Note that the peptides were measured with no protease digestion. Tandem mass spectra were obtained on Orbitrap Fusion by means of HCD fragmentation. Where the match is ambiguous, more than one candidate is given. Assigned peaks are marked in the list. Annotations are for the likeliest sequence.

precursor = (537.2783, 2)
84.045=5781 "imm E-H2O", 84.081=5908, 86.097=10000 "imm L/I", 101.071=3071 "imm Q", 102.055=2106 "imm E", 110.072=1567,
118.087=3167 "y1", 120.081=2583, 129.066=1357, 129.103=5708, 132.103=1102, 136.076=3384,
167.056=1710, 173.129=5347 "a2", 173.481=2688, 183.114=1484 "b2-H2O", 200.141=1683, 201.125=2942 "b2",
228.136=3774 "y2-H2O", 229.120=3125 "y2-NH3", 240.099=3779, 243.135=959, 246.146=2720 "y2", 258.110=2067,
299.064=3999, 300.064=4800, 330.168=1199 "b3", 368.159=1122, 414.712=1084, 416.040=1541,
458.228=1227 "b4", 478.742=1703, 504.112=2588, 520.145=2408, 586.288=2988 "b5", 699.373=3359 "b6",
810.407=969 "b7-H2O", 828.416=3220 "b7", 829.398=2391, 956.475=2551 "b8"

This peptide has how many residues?
9 residues in total.

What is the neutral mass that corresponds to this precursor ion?
1072.542 Da; that is (m/z − 1.00728) times 2.

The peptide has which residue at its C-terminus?
V = valine.

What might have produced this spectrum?
SLEQQLEQV
Confidence: near certain
Alternatives: none found

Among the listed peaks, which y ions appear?
y1 and y2.

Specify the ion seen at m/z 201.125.
The annotation at m/z 201.125 is b2, which stands for the first 2 residues (SL), charge 1+.

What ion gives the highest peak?
The peak at m/z 86.097 is the ion imm L/I, which here means the immonium ion of leucine or isoleucine.

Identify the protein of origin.
Golgin subfamily A member 3 (GOLGA3, Q08378), residues 693 to 701.